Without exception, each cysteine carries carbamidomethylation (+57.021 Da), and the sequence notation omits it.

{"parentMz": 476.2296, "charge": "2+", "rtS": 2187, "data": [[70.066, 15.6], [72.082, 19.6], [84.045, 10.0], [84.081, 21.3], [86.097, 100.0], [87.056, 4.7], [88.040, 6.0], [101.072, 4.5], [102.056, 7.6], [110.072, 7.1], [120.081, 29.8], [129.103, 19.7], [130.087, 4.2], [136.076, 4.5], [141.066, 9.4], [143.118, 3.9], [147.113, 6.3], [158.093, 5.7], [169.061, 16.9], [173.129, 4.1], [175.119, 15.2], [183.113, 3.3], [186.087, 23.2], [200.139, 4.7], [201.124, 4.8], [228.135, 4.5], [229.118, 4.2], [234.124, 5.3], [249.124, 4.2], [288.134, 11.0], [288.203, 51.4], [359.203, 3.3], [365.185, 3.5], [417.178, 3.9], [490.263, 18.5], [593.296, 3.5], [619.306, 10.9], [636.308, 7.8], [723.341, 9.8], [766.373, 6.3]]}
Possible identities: {"ANFESDIR": 0.99}
Theoretical neutral mass: 950.4458 Da; Precursor mass error: -1.2 ppm; Matched intensity: 63%; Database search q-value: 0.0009
Labelled peaks: Imm-E-H2O (84.05), Imm-L/I (86.10), Imm-N (87.06), Imm-D (88.04), Imm-E (102.06), Imm-F (120.08), a2 (158.09), b2-NH3 (169.06), y1 (175.12), b2 (186.09), int(DI-CO) (201.12), int(DI) (229.12), y2 (288.20), y4 (490.26), y5 (619.31), y6 (766.37)

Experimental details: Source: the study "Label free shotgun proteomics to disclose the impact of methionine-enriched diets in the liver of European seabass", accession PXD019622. The sample was prepared from Dicentrarchus labrax. Conditions of this sample: material: liver; time: 85 days of feeding. Protein digestion was performed with trypsin. Measured on Q Exactive.